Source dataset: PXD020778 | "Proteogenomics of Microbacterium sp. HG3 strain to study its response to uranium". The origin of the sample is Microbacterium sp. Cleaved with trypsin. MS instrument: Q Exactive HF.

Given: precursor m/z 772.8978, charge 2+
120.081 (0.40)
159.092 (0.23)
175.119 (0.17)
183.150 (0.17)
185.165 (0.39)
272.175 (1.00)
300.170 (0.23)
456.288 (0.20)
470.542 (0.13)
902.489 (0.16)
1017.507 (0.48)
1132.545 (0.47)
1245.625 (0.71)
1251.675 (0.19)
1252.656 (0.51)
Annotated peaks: 272.175 a2; 1245.625 y12; 1017.507 y10; 1132.545 y11; 159.092 W immonium; 300.170 b2; 175.119 y1; 902.489 y9
Leading candidate: WILDN[+0.9840]GGLTWAAAR (90%)
Modifications: deamidation on N5
Formula: C71H105N19O20
Theoretical neutral mass: 1543.7783 Da
Precursor error: +1.8 ppm
Explained intensity: 63%
Cleavages seen: 5 of 13
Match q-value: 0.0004
Measured neutral mass: 1543.781 Da
Residues the ladder does not order: W1-I2, G6-A13